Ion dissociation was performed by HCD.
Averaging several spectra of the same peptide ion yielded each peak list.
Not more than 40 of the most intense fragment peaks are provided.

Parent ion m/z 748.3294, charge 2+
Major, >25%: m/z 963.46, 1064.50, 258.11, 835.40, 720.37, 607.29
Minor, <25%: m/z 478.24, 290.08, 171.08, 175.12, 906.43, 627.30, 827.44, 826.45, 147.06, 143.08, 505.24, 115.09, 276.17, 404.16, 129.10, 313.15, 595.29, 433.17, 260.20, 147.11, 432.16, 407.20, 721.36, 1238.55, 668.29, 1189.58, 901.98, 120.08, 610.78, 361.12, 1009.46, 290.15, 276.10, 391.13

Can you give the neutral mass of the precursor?
1494.644 Da, from (m/z − 1.00728) × 2.

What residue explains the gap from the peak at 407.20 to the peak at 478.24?
The spacing comes out at 71.04. That corresponds to alanine (A), residue mass 71.04.

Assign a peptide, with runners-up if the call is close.
AADM[Carbamyl]TGADIEAMTR (almost certain)

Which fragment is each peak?
m/z 115.09: a2
m/z 143.08: b2
m/z 175.12: y1
m/z 258.11: b3
m/z 276.10: M[Carbamyl]T internal
m/z 276.17: y2
m/z 290.08: DM[Carbamyl] internal
m/z 361.12: ADM[Carbamyl] internal
m/z 391.13: DM[Carbamyl]T internal
m/z 404.16: a4
m/z 407.20: y3
m/z 432.16: b4
m/z 433.17: EAMT internal
m/z 478.24: y4
m/z 607.29: y5
m/z 610.78: y11-H2O++
m/z 668.29: y12-H2O++
m/z 720.37: y6
m/z 721.36: y6 isotope
m/z 835.40: y7
m/z 906.43: y8
m/z 963.46: y9
m/z 1064.50: y10
m/z 1238.55: y11

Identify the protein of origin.
Large ribosomal subunit protein uL11 (rplK, P0A7J7), residues 114 to 127.

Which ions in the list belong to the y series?
y1, y2, y3, y4, y5, y6, y7, y8, y9, y10 and y11.

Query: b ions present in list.
b2, b3 and b4.